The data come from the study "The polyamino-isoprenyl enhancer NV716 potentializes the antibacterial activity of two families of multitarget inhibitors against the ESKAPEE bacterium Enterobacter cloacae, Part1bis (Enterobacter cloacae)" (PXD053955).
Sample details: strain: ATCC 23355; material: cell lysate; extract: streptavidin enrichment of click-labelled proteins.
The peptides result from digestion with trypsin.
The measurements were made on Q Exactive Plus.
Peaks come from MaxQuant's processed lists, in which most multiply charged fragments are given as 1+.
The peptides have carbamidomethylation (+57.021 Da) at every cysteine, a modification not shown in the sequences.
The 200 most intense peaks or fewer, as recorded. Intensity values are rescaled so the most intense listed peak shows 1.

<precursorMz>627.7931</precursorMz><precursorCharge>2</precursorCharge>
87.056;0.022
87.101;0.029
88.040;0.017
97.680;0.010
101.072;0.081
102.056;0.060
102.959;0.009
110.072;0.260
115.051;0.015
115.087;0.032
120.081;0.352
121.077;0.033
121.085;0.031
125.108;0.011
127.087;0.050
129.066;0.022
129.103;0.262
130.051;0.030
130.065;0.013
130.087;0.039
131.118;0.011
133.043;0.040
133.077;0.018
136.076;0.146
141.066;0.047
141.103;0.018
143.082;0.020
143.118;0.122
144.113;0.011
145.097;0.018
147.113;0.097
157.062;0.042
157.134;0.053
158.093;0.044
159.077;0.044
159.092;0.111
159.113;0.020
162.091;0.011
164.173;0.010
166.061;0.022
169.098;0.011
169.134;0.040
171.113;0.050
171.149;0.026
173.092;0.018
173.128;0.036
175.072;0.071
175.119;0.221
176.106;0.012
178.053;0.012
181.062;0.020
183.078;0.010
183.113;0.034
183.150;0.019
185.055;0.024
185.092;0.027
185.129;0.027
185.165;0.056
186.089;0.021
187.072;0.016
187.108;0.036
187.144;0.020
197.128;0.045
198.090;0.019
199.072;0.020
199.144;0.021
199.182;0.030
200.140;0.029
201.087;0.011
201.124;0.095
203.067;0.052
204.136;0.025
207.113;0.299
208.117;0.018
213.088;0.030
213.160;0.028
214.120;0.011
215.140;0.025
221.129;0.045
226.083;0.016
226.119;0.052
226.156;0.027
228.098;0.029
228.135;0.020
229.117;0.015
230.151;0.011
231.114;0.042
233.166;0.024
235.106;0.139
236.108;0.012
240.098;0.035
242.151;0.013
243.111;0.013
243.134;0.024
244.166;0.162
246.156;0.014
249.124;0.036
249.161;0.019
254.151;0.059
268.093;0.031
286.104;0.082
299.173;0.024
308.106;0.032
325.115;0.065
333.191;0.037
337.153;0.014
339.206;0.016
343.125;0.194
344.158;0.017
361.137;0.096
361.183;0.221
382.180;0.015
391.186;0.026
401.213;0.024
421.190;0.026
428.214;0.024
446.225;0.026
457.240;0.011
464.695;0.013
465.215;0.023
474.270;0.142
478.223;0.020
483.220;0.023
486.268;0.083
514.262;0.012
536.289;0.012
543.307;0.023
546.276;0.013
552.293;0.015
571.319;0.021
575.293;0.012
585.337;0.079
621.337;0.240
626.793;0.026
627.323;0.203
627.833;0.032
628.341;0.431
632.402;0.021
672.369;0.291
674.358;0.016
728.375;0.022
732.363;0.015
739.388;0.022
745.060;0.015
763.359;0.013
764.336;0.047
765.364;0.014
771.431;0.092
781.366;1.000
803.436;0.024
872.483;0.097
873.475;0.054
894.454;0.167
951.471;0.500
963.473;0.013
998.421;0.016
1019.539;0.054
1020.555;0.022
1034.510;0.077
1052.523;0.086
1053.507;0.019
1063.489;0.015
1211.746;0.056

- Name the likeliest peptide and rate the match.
  DSTGICFIGER (confidence 99%)

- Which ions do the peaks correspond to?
  781.37,y6
951.47,y8
120.08,imm(F)
621.34,y5
361.18,y3
175.12,y1
343.13,b4-H2O
894.45,y7
474.27,y4
143.12,int. GI-CO
361.14,b4
1052.52,y9
286.10,b3-H2O
1034.51,y9-H2O
175.07,a2
102.06,imm(E)
203.07,b2
171.11,int. GI
141.07,int. TG-H2O
764.34,y6-NH3
158.09,y1-NH3
159.08,int. TG
133.04,imm(C(cam))
308.11,int. CF
121.09,imm(F) isotope
421.19,int. ICF
391.19,y6++
185.06,b2-H2O
344.16,y3-NH3
88.04,a1
187.07,int. GE
382.18,y6-H2O++
763.36,y6-H2O
457.24,y4-NH3